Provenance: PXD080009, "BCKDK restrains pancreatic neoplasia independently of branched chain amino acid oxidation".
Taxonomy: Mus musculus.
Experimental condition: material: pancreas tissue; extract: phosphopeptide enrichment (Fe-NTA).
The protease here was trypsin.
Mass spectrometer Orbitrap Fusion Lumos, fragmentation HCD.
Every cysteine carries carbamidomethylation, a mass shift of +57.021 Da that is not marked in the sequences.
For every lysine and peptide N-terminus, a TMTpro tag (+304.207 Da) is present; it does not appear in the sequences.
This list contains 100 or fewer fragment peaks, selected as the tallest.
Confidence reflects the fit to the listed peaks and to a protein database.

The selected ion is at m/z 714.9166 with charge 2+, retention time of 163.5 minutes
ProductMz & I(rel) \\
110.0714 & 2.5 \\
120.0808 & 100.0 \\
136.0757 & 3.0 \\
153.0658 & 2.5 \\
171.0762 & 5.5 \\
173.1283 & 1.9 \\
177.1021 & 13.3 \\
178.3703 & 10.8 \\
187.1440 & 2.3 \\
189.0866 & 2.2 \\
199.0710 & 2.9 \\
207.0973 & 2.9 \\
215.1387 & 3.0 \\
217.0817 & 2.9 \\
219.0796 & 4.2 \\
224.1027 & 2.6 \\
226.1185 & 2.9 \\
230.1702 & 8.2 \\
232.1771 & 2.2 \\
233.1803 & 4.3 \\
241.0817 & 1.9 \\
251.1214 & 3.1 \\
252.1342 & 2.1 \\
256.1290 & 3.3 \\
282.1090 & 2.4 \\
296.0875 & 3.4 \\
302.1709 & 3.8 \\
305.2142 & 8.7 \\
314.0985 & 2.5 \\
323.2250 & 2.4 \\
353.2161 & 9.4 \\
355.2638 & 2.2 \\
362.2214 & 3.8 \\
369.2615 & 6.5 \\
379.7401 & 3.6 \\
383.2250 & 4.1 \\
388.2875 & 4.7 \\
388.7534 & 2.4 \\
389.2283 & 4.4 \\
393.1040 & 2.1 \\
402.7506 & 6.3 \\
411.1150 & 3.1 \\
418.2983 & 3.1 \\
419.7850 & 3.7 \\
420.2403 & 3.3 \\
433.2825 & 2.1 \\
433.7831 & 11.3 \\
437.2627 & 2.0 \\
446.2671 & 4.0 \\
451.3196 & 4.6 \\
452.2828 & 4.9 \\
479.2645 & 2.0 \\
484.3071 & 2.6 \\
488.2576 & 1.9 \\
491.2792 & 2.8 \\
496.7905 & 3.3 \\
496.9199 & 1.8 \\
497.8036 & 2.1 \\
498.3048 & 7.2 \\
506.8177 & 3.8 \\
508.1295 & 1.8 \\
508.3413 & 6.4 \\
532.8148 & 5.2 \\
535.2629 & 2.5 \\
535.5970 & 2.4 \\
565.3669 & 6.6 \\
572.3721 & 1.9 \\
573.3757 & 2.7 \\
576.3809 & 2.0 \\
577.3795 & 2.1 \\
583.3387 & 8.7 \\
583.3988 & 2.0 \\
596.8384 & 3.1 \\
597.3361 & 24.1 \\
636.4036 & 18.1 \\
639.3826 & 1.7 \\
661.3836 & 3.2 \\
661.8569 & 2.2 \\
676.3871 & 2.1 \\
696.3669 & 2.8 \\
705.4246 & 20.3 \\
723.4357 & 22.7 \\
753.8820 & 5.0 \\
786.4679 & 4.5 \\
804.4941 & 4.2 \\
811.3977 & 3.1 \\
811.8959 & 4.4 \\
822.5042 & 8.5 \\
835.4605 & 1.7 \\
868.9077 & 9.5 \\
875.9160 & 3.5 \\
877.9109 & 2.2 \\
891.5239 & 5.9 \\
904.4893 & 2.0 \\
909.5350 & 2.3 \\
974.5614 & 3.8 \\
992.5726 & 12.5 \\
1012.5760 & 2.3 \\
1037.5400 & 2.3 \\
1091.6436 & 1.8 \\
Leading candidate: FLASVSTVLTS 0.50; alternatively FIASVSTVLTS 0.50
These differ only by I and L, which have the same mass.
Annotated peaks (best match):
  120.0808 Imm-F
  189.0866 y2-18
  207.0973 y2
  302.1709 y3-18
  305.2142 intact tag
  452.2828 b1
  565.3669 b2
  636.4036 b3
  705.4246 b4-18
  723.4357 b4
  804.4941 b5-18
  822.5042 b5
  891.5239 b6-18
  909.5350 b6
  992.5726 b7-18
  1091.6436 b8-18